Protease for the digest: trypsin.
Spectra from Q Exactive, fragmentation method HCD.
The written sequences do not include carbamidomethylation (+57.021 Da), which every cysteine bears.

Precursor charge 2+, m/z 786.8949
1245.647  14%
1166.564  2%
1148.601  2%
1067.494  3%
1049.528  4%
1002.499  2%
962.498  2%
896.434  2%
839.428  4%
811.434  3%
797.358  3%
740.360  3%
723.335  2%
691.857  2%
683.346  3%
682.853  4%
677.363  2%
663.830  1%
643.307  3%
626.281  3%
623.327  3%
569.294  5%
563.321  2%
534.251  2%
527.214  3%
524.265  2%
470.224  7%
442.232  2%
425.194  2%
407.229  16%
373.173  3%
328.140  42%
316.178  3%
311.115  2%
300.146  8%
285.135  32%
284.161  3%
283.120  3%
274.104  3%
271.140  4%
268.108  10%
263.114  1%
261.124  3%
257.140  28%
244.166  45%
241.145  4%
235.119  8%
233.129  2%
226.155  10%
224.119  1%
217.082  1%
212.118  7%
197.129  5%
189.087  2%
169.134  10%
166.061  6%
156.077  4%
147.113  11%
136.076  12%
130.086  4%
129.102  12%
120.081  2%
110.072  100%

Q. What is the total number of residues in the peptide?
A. 14 amino acid residues.

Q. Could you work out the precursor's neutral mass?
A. 1571.775 Da, calculated as (m/z − 1.00728) × 2.

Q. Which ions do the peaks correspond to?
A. imm H 110.072, imm F 120.081, y1-H2O 129.102, y1-NH3 130.086, imm Y 136.076, y1 147.113, int. PV-CO 169.134, int. PV 197.129, y2-H2O 226.155, int. YP-CO 233.129, int. HP 235.119, y2 244.166, int. YP 261.124, int. VNG 271.140, int. SGE 274.104, int. PVS 284.161, a2 300.146, b2 328.140, int. VSGE 373.173, y3 407.229, b3 425.194, int. PVSGE 470.224, b4 524.265, b10++ 534.251, y5 563.321, int. PVSGEV 569.294, y12++ 623.327, y6 677.363, y13-H2O++ 682.853, y13-NH3++ 683.346, y13++ 691.857, b7 797.358, b8 896.434, y9 962.498, y10 1049.528, b10 1067.494, y11 1148.601, b11 1166.564, y12 1245.647

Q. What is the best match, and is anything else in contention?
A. (+43.01)-FHPVSGEVNGVYPK
Posterior probability: 0.85
Other candidates: none found